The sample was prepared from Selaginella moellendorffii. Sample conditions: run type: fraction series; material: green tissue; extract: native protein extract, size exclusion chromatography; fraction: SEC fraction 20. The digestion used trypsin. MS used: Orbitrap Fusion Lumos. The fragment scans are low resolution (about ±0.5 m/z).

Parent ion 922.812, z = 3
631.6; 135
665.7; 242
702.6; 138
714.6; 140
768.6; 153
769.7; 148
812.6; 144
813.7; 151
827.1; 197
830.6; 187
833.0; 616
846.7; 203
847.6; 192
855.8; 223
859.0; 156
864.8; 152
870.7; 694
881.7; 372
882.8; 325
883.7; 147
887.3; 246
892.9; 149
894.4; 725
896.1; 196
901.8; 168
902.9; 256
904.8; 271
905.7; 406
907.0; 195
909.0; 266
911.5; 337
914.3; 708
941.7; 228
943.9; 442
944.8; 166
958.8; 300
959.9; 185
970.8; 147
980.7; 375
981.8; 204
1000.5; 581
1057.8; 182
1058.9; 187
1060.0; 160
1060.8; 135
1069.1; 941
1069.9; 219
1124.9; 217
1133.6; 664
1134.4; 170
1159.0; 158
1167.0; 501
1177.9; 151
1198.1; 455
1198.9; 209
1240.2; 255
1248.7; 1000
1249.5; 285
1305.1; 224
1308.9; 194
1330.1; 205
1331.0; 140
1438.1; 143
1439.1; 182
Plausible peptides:
* SAITEEHIVSQLEGNTVQQALENKK - 99%
Formula: C117H196N34O43 | Calculated monoisotopic mass: 2765.4196 Da | Backbone bonds with an ion: 12 of 24 | Precursor neutral mass: 2765.414 Da | Residues whose order the peaks leave open: S1-A2, I3-H7, S10-L12, G14-N15, L21-K25
Assigned peaks: 631.6 y5; 665.7 y12++; 702.6 y6; 768.6 b7; 812.6 y7-H2O; 830.6 y7; 846.7 b16-H2O++; 855.8 b16++; 881.7 b8; 894.4 y16++; 943.9 y17++; 958.8 y8; 959.9 y8 M+1; 980.7 b9; 981.8 b9 M+1; 1000.5 y18++; 1057.8 y9; 1159.0 y10; 1305.1 y23++; 1308.9 b12; 1330.1 y12; 1331.0 y12 M+1; 1438.1 b13